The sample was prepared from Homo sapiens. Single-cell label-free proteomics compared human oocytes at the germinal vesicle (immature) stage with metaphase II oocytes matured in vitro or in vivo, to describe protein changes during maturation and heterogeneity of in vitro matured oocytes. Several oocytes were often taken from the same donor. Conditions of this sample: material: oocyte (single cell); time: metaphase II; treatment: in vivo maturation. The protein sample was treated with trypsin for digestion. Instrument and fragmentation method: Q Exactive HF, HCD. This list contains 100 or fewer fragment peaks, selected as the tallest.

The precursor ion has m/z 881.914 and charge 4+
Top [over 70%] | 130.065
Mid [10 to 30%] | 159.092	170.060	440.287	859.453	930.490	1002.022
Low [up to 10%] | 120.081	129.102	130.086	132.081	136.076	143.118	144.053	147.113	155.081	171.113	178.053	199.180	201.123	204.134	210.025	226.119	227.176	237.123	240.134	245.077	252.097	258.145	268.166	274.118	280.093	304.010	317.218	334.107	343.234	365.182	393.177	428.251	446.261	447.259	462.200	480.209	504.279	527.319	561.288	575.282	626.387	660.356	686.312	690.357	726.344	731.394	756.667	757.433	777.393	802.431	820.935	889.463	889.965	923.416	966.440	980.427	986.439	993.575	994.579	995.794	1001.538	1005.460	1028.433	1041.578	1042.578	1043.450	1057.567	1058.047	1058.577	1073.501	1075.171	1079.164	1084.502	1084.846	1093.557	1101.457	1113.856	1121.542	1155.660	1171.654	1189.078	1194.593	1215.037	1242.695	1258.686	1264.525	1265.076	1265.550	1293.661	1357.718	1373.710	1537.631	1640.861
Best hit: WSGPLSLQEVDEQPQHPLHVTYAGAAVDELGK + an iron(III) ion in place of three protons (+52.911 Da) (site open)
Probability: 90%
Could also be: none close
Taxon: Homo sapiens
Peak assignments:
147.113: y1
204.134: y2
317.218: y3
446.261: y4
561.288: y5
660.356: y6
731.394: y7
802.431: y8
859.453: y9
930.490: y10
1093.557: y11
1194.593: y12
1293.661: y13
1640.861: y16
820.935: y16^2
889.463: y17^2
1002.022: y19^2
966.440: y26^3
1084.502: y30^3
274.118: b2
129.102: y1-H2O
130.086: y1-NH3
428.251: y4-H2O
268.166: GPL internal
393.177: TYAG internal
136.076: imm(Y)
159.092: imm(W)
889.965: y17^2+i
1084.846: y30^3+i